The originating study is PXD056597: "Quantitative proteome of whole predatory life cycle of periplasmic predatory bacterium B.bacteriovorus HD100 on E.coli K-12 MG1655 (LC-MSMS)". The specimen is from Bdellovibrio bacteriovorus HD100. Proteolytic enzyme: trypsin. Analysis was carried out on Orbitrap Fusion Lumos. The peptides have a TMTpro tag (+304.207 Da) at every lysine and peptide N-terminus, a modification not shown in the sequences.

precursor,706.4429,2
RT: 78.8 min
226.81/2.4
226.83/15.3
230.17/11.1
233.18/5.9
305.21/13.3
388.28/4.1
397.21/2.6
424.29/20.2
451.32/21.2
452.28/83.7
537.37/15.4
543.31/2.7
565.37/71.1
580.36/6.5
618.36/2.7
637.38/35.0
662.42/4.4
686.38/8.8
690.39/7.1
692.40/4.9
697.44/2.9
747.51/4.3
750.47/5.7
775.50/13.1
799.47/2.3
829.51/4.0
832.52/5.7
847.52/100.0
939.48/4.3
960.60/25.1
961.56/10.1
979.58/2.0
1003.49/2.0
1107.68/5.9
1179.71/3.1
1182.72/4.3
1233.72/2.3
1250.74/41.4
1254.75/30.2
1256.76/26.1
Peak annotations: [(451.32, "y1 +K"), (580.36, "y2 +E"), (637.38, "y3 +G"), (750.47, "y4 +L"), (847.52, "y5 +P"), (960.60, "y6 +L"), (452.28, "b1 +F"), (565.37, "b2 +L"), (662.42, "b3 +P"), (775.50, "b4 +L"), (832.52, "b5 +G"), (961.56, "b6 +E"), (829.51, "y5-H2O"), (424.29, "a1"), (537.37, "a2"), (747.51, "a4"), (697.44, "p-H2O++"), (397.21, "internal PLGE"), (305.21, "whole tag")]
Sequence: FLPLGEK - secure, 99%
PTMs: only the fixed ones; Molecular formula: C55[13C]14H112N10[15N]4O16; Calculated mass: 1410.8732 Da; Error: -1.4 ppm; Explained intensity: 70%; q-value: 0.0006; Source protein: Cytochrome c oxidase subunit 2 (ctaC, Q6MR15); Species: Bdellovibrio bacteriovorus; Precursor neutral mass: 1410.871 Da; Order not fixed by the main ion series: none